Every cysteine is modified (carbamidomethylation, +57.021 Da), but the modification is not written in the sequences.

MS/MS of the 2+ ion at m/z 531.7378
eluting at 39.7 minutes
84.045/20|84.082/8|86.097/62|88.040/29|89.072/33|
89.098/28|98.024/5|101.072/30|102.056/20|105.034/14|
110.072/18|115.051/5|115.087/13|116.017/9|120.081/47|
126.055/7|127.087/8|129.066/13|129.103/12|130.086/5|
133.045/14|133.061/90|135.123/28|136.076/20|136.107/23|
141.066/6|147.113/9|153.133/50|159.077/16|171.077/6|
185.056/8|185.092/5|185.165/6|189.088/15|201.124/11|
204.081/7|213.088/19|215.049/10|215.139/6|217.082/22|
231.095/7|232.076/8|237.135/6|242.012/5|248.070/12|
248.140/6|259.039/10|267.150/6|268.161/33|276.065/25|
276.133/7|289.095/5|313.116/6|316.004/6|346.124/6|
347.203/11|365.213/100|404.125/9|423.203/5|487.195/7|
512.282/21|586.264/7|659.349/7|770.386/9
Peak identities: 153.133 y1+, 268.161 y2+, 365.213 y3+, 512.282 y4+, 659.349 y5+, 276.065 b2+, 404.125 b3+, 135.123 y1-H2O+, 136.107 y1-NH3+, 347.203 y3-H2O+, 770.386 y6-NH3+, 88.040 a1+, 248.070 a2+, 423.203 internal-QFF, 84.045 imm(Q-NH3), 101.072 imm(Q), 120.081 imm(F), 133.045 imm(C(cam))
First choice: DCQFFPDK[+6.0201] (near certain)
Modified residues: a heavy SILAC label on K8 | Molecular formula: C41[13C]6H65N11O15S | Monoisotopic mass: 1061.4584 Da | Mass error: +2.5 ppm | Matched intensity: 44% | Bonds covered: 6 of 7 | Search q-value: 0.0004 | Precursor neutral mass: 1061.461 Da

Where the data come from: The sample material stems from Mus musculus. The digestion used trypsin. Fragmentation was done with HCD.